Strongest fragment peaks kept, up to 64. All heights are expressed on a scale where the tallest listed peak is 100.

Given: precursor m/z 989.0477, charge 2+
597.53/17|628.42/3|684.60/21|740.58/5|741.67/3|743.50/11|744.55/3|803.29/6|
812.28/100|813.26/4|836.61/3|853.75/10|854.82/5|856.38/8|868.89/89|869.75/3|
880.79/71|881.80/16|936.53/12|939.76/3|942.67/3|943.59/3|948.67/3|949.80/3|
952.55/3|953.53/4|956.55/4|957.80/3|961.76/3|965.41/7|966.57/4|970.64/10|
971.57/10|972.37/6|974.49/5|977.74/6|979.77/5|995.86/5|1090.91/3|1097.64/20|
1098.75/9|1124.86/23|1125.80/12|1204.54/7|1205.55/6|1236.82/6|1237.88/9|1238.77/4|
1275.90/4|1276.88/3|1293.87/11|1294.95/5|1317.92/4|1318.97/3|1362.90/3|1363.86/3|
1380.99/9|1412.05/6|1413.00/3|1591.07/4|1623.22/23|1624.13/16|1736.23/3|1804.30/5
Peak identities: 597.53 is y5; 684.60 is y6; 880.79 is y8; 995.86 is y9; 1124.86 is y10; 1237.88 is y11; 1412.05 is y12; 1623.22 is y14; 812.28 is y14++; 1736.23 is y15; 868.89 is y15++; 740.58 is b6; 853.75 is b7; 1097.64 is b9; 1293.87 is b11; 1380.99 is b12; 1591.07 is b14; 977.74 is y9-H2O; 836.61 is b7-NH3; 1275.90 is b11-H2O; 1362.90 is b12-H2O; 854.82 is b7 isotope; 881.80 is y8 isotope; 1098.75 is b9 isotope; 1125.80 is y10 isotope; 1238.77 is y11 isotope; 1294.95 is b11 isotope; 1413.00 is y12 isotope; 1624.13 is y14 isotope
First choice: LQLPNC(pam)IEDPVSPIVLR
How sure: probable
Mods: propionamide on C6 | Molecular formula: C88H149N23O26S | Calculated mass: 1976.0765 Da | Precursor mass error: +2.2 ppm | Explained intensity: 75% | From protein: Integrin alpha-M (ITGAM, P11215) | Location: 716-732 | Residues whose order the peaks leave open: L1-Q2, P4-N5, P10-V11, P13-I14, V15-R17

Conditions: Organism: Homo sapiens. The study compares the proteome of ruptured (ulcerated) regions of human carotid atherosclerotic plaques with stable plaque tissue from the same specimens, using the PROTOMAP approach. Proteolysis: trypsin. The technique used to fragment the peptides was CID. Expect fragment mass errors of up to 0.5 m/z.